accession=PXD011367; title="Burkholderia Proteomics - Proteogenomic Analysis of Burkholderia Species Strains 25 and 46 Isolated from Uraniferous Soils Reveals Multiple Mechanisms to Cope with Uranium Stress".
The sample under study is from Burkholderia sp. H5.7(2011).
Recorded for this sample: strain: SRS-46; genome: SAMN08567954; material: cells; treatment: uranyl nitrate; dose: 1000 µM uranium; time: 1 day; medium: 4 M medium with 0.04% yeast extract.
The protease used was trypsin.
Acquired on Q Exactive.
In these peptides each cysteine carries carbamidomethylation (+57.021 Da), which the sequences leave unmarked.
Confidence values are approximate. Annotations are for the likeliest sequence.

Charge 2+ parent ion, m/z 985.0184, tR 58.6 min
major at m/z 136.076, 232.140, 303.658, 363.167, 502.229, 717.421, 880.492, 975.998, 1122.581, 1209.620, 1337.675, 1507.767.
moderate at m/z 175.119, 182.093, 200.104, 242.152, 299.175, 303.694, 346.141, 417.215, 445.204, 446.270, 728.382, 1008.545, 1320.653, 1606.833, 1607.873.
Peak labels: 1507.77 = y14, 363.17 = b3, 1337.68 = y12, 502.23 = b5-NH3, 976.00 = precursor-H2O^2+, 136.08 = imm(Y), 717.42 = y7, 232.14 = y2, 446.27 = y4, 200.10 = b2, 445.20 = b4-NH3, 182.09 = b2-H2O, 1320.65 = y12-NH3, 1606.83 = y15, 175.12 = y1, 346.14 = b3-NH3
Plausible peptides: {"QAYVGLDSDRFGTLTLGR": "fairly confident, 90%"}
Monoisotopic mass: 1968.0065 Da; Mass error: +8.0 ppm; Bonds covered: 8 of 17; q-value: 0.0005; Precursor neutral mass: 1968.022 Da; Residues whose order the peaks leave open: Q1-A2, G5-L6, D7-F11, G12-L14, T15-L16